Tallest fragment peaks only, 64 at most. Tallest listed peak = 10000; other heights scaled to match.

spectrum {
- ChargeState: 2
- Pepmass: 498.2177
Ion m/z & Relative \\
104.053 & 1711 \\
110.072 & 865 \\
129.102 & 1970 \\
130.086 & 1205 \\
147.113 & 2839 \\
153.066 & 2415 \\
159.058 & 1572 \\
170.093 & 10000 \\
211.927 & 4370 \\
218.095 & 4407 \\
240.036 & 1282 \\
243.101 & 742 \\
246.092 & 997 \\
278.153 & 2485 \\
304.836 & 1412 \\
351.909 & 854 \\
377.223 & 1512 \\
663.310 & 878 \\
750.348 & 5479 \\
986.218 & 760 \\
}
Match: NMSNGDVMK (high)
Mods: none; Mass error: -0.4 ppm; Intensity explained: 49%; Cleavages seen: 5 of 8; Taxon: Bacillus subtilis; Precursor neutral mass: 994.421 Da; Order taken from the database: N1-M2, N4-D6
Identified fragments: 750.348 is y7; 218.095 is a2; 147.113 is y1; 278.153 is y2; 129.102 is y1-H2O; 104.053 is M immonium; 377.223 is y3; 130.086 is y1-NH3; 246.092 is b2; 663.310 is y6

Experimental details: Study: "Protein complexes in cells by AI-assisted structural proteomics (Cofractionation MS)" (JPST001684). The sample was obtained from Bacillus subtilis subsp. subtilis str. 168. Recorded for this sample: strain: 168. Protein digestion was performed with trypsin. Recorded on Q Exactive.